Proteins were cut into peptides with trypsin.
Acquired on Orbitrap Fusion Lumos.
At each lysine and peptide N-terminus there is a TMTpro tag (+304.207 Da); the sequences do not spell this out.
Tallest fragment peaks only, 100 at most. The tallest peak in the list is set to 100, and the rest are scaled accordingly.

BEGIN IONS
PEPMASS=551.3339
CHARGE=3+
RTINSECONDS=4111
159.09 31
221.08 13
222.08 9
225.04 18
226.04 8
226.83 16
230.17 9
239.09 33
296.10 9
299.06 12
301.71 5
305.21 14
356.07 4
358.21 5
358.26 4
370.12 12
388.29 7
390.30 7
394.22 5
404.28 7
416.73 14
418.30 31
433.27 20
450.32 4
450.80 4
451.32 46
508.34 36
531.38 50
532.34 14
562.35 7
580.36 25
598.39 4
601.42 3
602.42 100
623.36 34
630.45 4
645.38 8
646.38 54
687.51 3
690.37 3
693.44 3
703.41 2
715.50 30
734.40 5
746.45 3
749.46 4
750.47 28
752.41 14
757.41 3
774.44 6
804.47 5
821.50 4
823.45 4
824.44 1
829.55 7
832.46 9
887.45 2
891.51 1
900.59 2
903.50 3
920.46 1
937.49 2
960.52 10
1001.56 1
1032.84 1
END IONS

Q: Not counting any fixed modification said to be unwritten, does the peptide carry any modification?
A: The answer is yes: deamidation on N8.

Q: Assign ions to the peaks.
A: whole tag (305.21), a1 (390.30), b1 (418.30), y1 (451.32), y2 (508.34), b2 (531.38), b3 (602.42), y3 (623.36), a4 (687.51), b4 (715.50), y4-18 (734.40), y4 (752.41), y5 (823.45), b5 (829.55), b6 (900.59), y6-17 (920.46), y6 (937.49)

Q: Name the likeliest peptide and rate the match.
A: LIAINAEN[Deamidated]GK
Probability: 0.99
Other candidates: none found